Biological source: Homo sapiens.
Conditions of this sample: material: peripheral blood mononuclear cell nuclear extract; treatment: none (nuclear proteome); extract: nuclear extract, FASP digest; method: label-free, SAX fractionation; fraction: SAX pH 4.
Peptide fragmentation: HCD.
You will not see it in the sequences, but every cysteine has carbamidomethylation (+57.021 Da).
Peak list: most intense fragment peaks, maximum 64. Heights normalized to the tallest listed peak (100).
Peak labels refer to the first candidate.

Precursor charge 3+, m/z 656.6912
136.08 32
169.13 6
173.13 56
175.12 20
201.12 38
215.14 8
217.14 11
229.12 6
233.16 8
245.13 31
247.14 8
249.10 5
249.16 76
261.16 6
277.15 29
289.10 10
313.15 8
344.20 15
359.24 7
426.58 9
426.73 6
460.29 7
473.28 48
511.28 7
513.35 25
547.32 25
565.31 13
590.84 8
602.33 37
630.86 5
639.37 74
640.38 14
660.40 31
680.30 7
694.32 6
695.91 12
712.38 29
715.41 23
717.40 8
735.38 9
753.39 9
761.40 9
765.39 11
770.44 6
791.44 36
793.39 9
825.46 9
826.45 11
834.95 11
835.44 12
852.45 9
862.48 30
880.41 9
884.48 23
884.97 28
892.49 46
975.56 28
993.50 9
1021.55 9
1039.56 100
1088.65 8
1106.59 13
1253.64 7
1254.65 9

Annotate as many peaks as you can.
y1 at 175.12 | y3 at 359.24 | y5 at 473.28 | y6 at 602.33 | y7 at 715.41 | y8 at 862.48 | y9 at 975.56 | y10 at 1088.65 | y15^2 at 834.95 | y16^2 at 884.48 | b2 at 201.12 | b8 at 880.41 | b9 at 993.50 | b10 at 1106.59 | b11 at 1253.64 | a2 at 173.13 | y16^2+i at 884.97

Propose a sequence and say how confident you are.
SLVEQADHILFLEGGAIR (99%)

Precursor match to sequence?
Since the calculated m/z is 656.6898, the error works out to +2.1 ppm.

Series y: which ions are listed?
y1, y3, y5, y6, y7, y8, y9, y10, y15 and y16.

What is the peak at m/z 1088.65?
The peak at m/z 1088.65 is y10: the last 10 residues (ILFLEGGAIR), charge 1+.